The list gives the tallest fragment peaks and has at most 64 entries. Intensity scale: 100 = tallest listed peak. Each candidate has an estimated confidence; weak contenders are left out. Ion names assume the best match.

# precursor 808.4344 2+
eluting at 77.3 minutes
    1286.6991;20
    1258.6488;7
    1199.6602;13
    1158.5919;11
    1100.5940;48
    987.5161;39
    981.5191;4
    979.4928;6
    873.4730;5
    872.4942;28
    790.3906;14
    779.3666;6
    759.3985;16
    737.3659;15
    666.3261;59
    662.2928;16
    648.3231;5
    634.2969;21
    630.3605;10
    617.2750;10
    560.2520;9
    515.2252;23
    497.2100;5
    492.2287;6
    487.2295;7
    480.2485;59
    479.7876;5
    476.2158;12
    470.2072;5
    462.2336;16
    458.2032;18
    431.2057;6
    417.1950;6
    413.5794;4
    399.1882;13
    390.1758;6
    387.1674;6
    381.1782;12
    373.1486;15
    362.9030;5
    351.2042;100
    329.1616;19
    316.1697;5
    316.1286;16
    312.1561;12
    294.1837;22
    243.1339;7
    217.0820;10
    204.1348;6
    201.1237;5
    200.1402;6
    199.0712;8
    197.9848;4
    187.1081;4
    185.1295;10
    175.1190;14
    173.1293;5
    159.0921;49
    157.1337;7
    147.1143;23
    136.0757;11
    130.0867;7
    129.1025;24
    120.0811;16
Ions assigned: 175.1190 (y1), 199.0712 (b2-H2O), 217.0820 (b2), 312.1561 (b3-H2O), 399.1882 (b4-H2O), 417.1950 (b4), 630.3605 (y5), 759.3985 (y6), 872.4942 (y7), 987.5161 (y8), 1100.5940 (y9), 1199.6602 (y10), 1286.6991 (y11)
Possible peptides:
  ESLSVLDIENEIVR, probability 99%
Modified residues: none
Molecular formula: C69H118N18O26
Theoretical neutral mass: 1614.8465 Da
Precursor mass error: +4.8 ppm
Intensity explained: 24%
Backbone bonds with an ion: 9 of 13
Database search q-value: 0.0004
Specificity: one end was not made by the enzyme

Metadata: Sample from Saccharomyces cerevisiae. Experimental condition: material: mitochondria; genotype: wild type; method: Orbitrap Exploris 480, DDA positive mode. The protein sample was treated with trypsin for digestion. The spectra were recorded with HCD fragmentation.